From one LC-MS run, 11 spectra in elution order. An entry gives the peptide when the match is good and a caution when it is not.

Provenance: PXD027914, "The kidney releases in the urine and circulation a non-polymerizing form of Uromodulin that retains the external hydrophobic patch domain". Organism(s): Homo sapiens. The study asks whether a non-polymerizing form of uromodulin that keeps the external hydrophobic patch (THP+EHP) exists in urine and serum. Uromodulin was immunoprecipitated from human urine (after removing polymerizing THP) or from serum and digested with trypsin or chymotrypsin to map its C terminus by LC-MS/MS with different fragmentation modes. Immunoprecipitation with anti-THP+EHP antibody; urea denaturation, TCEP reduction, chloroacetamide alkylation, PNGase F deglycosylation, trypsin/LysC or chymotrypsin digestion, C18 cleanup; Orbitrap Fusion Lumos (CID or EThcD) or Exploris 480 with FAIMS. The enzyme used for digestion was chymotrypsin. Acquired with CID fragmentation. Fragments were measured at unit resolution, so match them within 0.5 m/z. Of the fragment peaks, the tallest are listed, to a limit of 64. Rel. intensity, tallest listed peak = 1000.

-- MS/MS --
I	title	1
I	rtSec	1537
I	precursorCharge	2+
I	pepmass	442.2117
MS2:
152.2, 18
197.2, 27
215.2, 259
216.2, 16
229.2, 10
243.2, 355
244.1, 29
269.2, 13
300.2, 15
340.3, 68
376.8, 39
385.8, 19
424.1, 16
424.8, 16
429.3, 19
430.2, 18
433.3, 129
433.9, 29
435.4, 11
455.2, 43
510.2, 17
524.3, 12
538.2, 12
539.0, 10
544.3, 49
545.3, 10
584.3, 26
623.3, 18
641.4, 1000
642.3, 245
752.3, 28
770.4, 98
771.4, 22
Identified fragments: 215.2: a2, 243.2: b2, 269.2: y2, 340.3: y3, 429.3: b4, 433.3: precursor-H2O++, 455.2: y4, 544.3: b5, 545.3: b5 isotope, 584.3: y5, 641.4: y6, 642.3: y6 isotope, 770.4: y7, 771.4: y7 isotope
Candidate: LEGEDAHL, 0.99
Mods: none | Calculated mass: 882.4083 Da | Mass error: +0.6 ppm | Matched intensity: 87% | Backbone bonds with an ion: 6 of 7

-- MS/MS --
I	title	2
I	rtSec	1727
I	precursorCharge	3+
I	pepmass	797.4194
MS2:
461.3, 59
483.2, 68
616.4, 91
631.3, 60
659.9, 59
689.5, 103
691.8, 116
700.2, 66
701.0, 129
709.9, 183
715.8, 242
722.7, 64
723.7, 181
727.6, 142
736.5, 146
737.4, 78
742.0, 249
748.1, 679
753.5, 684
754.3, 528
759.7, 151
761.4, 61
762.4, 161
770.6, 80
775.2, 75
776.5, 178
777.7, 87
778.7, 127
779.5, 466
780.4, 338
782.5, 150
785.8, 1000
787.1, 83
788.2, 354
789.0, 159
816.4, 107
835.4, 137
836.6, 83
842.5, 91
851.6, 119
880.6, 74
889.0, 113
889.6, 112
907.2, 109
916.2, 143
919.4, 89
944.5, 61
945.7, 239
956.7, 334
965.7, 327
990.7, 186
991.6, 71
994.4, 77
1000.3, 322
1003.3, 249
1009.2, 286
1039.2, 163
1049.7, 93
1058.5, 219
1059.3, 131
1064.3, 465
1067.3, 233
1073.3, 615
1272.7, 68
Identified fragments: 461.3: y4, 659.9: y12++, 689.5: y6, 691.8: b12-H2O++, 701.0: b12++, 727.6: b13-H2O++, 736.5: b13++, 787.1: b14++, 788.2: y14++, 816.4: b7, 842.5: b15-H2O++, 851.6: b15++, 889.0: y16++, 916.2: b16++, 919.4: y8, 944.5: b8, 945.7: y17++, 956.7: b17-H2O++, 965.7: b17++, 990.7: y9, 991.6: y9 isotope, 1000.3: b18-H2O++, 1003.3: y18++, 1009.2: b18++, 1064.3: b19-H2O++, 1067.3: y19++, 1073.3: b19++, 1272.7: b11
Candidate: EKQDISDKKAEKATEEVSKNL, 0.99
Mods: none | Calculated mass: 2389.2336 Da | Mass error: +1.1 ppm | Matched intensity: 42% | Backbone bonds with an ion: 16 of 20

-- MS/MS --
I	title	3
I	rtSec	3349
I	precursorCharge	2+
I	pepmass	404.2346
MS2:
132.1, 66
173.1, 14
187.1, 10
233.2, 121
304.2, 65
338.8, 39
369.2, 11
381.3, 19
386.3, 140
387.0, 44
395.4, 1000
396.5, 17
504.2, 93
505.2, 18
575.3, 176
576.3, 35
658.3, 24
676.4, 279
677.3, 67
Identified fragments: 132.1: y1, 233.2: y2, 304.2: y3, 338.8: b6++, 395.4: precursor-H2O++, 504.2: b4, 505.2: b4 isotope, 575.3: b5, 576.3: b5 isotope, 658.3: b6-H2O, 676.4: b6, 677.3: b6 isotope
Candidate: KDFIATL, 0.98
Mods: none | Calculated mass: 806.4538 Da | Mass error: +1.0 ppm | Matched intensity: 89% | Backbone bonds with an ion: 3 of 6

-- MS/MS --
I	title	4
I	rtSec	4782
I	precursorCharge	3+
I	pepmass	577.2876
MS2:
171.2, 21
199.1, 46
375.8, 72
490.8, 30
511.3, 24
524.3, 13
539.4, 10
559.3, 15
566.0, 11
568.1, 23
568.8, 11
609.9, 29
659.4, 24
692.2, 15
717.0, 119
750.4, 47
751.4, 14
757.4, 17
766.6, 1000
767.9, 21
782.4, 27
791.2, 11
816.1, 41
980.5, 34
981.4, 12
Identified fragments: 375.8: b6++, 568.1: y4, 816.1: y13++, 980.5: y8, 981.4: y8 isotope
Candidate: VKDYFPDPVTVTWY, 0.90
Mods: none | Calculated mass: 1728.8399 Da | Mass error: +0.6 ppm | Matched intensity: 11% | Backbone bonds with an ion: 3 of 13

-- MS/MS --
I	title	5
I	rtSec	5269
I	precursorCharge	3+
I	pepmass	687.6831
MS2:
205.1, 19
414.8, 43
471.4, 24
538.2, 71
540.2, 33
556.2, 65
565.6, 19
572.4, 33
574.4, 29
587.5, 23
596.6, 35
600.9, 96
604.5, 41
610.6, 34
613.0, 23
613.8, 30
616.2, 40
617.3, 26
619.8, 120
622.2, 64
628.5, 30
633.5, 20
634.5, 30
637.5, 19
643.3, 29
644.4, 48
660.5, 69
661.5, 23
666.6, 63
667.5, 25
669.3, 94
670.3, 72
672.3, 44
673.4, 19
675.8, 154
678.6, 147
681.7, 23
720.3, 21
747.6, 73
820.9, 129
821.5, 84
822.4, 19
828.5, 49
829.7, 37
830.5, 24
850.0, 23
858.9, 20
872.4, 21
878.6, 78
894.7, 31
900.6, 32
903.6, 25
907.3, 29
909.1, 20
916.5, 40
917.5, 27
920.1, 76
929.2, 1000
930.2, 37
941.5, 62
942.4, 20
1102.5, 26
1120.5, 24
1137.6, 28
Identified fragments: 205.1: y1, 471.4: b9++, 619.8: b17+++, 633.5: b12++, 672.3: b7, 673.4: b7 isotope, 747.6: b14++, 820.9: b15++, 828.5: b8, 878.6: b16++, 903.6: y15++, 929.2: b17++, 941.5: b9, 942.4: b9 isotope, 1120.5: y9, 1137.6: b11
Candidate: AALEEASRLPVKEVM(+15.99)DTW, 0.99
Mods: oxidation on M15 | Calculated mass: 2060.0248 Da | Mass error: +1.3 ppm | Matched intensity: 45% | Backbone bonds with an ion: 10 of 17

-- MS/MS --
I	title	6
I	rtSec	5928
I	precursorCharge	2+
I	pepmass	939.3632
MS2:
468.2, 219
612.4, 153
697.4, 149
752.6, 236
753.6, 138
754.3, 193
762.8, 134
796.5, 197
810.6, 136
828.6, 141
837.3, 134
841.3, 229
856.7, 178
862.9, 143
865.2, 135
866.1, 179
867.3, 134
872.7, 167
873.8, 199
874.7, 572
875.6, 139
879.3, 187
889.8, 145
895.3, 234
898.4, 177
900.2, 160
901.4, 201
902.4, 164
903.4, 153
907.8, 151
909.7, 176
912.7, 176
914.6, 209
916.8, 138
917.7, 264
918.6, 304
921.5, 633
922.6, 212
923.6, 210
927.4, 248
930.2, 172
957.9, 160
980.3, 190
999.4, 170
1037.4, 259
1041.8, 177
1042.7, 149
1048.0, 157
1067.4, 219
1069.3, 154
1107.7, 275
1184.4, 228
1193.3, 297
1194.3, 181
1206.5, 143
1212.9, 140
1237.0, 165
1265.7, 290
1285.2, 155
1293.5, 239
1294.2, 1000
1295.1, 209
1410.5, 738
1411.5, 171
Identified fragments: 468.2: b4, 841.3: b7, 879.3: y7, 898.4: b8, 980.3: y8, 999.4: b9, 1037.4: y9, 1184.4: y10, 1410.5: y12, 1411.5: y12 isotope
Candidate: (-17.03)-QELNPEM(+15.99)GTDNDSENW, 0.90
Mods: cyclisation to pyroglutamate on the N-terminus and oxidation on M7 | Calculated mass: 1876.7058 Da | Mass error: +3.2 ppm | Matched intensity: 18% | Backbone bonds with an ion: 5 of 15

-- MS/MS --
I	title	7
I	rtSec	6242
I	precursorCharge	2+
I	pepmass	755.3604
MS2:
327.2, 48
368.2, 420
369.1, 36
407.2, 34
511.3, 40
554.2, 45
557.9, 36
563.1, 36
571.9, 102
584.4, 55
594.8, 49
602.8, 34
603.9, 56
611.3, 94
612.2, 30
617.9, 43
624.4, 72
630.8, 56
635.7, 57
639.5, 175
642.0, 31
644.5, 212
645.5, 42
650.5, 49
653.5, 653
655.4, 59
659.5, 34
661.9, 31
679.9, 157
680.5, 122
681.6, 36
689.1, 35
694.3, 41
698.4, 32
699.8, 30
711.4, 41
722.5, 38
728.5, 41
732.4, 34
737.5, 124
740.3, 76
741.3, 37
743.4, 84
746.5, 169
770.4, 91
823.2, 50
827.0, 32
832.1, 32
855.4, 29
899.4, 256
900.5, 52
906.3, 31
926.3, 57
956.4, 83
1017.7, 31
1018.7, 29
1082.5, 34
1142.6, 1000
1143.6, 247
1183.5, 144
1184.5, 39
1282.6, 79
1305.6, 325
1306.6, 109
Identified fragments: 327.2: b3, 368.2: y2, 369.1: y2 isotope, 554.2: y3, 571.9: b10++, 584.4: b5, 611.3: y4, 612.2: y4 isotope, 642.0: y10++, 644.5: b11-H2O++, 653.5: b11++, 655.4: b6, 698.4: y11++, 740.3: y5, 741.3: y5 isotope, 746.5: precursor-H2O++, 770.4: b7, 855.4: y6, 899.4: b8, 900.5: b8 isotope, 926.3: y7, 956.4: b9, 1082.5: y8, 1142.6: b10, 1143.6: b10 isotope, 1183.5: y9, 1184.5: y9 isotope, 1282.6: y10, 1305.6: b11, 1306.6: b11 isotope
Candidate: NLVTRADEGWYW, 0.99
Mods: none | Calculated mass: 1508.7048 Da | Mass error: +0.9 ppm | Matched intensity: 72% | Backbone bonds with an ion: 11 of 11

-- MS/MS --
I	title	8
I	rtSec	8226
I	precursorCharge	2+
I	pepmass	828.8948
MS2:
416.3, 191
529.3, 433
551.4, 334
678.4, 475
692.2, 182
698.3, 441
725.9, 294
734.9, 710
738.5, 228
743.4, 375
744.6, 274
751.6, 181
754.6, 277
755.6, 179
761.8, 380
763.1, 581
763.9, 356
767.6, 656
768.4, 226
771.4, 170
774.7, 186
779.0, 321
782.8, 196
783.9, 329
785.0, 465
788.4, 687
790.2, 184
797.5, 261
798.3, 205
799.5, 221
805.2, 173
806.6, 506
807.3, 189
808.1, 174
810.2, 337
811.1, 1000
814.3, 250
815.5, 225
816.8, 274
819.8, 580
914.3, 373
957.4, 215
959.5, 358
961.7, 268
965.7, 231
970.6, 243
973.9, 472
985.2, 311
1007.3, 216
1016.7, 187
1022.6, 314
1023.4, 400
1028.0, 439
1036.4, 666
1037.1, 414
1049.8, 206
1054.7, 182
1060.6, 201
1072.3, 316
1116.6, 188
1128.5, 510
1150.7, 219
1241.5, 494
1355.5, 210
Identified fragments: 416.3: y5, 529.3: y6, 698.3: b6, 743.4: y8, 819.8: precursor-H2O++, 914.3: b8, 959.5: y10, 1128.5: b10, 1241.5: b11, 1355.5: b13
Candidate: M(+15.99)YSDGQSETILGGLGL, 0.90
Mods: oxidation on M1 | Calculated mass: 1655.7713 Da | Mass error: +2.3 ppm | Matched intensity: 19% | Backbone bonds with an ion: 5 of 15

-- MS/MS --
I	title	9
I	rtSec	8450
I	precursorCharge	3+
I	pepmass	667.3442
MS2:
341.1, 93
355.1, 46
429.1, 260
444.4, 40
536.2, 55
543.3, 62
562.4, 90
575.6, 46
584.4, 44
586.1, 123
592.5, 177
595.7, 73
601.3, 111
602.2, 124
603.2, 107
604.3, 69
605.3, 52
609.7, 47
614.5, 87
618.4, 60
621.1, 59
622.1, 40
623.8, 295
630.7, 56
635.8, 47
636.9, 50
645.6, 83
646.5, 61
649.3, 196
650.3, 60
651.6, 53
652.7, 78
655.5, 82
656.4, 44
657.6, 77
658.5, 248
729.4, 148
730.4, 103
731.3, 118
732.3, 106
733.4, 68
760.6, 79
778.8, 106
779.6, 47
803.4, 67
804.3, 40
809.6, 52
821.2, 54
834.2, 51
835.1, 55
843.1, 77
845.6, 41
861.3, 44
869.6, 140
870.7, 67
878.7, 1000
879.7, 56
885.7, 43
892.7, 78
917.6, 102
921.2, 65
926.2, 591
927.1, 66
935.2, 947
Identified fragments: 429.1: b4, 444.4: y4, 614.5: y6, 778.8: b14++, 869.6: b16-H2O++, 878.7: b16++, 926.2: b17-H2O++, 935.2: b17++
Candidate: TVDLNNQEEVEDAVKAIL, 0.99
Mods: none | Calculated mass: 1999.0110 Da | Mass error: -0.1 ppm | Matched intensity: 41% | Backbone bonds with an ion: 5 of 17

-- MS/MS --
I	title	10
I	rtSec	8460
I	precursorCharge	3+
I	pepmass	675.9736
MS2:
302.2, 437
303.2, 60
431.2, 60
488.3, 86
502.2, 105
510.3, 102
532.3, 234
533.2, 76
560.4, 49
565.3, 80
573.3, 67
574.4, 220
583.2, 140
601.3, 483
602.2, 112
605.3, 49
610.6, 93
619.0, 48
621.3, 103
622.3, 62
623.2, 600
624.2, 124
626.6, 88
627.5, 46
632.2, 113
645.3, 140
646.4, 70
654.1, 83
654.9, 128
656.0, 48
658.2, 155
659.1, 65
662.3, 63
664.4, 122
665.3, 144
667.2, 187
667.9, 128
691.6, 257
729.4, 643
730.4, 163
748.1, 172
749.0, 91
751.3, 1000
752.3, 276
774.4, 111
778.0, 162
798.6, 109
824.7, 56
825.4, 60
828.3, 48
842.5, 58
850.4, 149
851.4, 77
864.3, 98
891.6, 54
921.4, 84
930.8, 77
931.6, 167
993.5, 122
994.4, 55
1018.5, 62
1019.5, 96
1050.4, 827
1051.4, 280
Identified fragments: 431.2: y3, 488.3: b8-H2O++, 532.3: y4, 533.2: y4 isotope, 645.3: y5, 646.4: y5 isotope, 691.6: b11++, 748.1: b12++, 774.4: y6, 778.0: y12++, 798.6: b13++, 842.5: y13-H2O++, 850.4: a7, 930.8: b15++, 993.5: b8, 994.4: b8 isotope
Candidate: NPLFNYEDMQEITQHF, 0.90
Mods: none | Calculated mass: 2024.8938 Da | Mass error: +2.5 ppm | Matched intensity: 19% | Backbone bonds with an ion: 7 of 15

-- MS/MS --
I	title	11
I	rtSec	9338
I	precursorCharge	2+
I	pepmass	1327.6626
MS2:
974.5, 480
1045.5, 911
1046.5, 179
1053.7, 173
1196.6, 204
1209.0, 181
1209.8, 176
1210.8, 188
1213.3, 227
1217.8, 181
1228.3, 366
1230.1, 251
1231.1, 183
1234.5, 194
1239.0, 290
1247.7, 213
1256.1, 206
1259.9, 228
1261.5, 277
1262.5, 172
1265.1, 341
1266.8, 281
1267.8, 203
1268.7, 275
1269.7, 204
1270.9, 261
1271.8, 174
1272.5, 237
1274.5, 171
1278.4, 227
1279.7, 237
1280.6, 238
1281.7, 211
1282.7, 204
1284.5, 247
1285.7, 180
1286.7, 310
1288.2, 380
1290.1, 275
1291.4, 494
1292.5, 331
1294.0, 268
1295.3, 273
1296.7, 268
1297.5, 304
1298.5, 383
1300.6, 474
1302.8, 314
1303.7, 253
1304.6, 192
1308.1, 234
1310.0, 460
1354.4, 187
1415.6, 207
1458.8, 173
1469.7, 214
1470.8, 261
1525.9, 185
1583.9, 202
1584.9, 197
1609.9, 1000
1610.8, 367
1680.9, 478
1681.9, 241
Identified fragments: 974.5: b9, 1045.5: b10, 1046.5: b10 isotope, 1196.6: y12, 1279.7: y13-H2O, 1280.6: y13-NH3, 1281.7: y13-NH3 isotope, 1297.5: y13, 1300.6: b13, 1458.8: b15, 1609.9: y17, 1610.8: y17 isotope, 1680.9: y18, 1681.9: y18 isotope
Candidate: DIDALDPAYAPGTGTPEIAGLTPSQAL, 0.60; other, 0.40